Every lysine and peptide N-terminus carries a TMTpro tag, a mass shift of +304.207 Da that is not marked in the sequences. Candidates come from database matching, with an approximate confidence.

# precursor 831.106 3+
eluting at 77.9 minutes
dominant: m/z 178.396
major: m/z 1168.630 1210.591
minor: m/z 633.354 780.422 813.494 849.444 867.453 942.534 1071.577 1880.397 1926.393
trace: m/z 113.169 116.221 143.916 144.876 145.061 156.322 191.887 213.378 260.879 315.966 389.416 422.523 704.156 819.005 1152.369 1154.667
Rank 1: NVDFSIDDIPEEAAALQAIR (fairly confident, 90%)
Modifications: only the fixed ones | Molecular formula: C103[13C]7H176N26[15N]2O37 | Share of listed intensity explained: 40% | Bonds covered: 8 of 19 | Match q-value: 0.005 | From protein: Protein SGM1 (SGM1, P47166) | Position in protein: 545-564 | Neutral mass: 2490.296 Da
Ion assignments:
mz,ion
633.35,b3
780.42,b4
813.49,y8
849.44,b5-H2O
867.45,b5
942.53,y9
1071.58,y10
1168.63,y11
1210.59,b8

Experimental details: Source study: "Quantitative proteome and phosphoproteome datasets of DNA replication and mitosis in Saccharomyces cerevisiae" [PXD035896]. Sample: Saccharomyces cerevisiae. Sample conditions: strain: W303; material: cells; genotype: wild type; medium: YEPD (yeast extract, peptone, glucose); method: TMT isobaric labelling. Protease used: trypsin. The fragments were produced by HCD.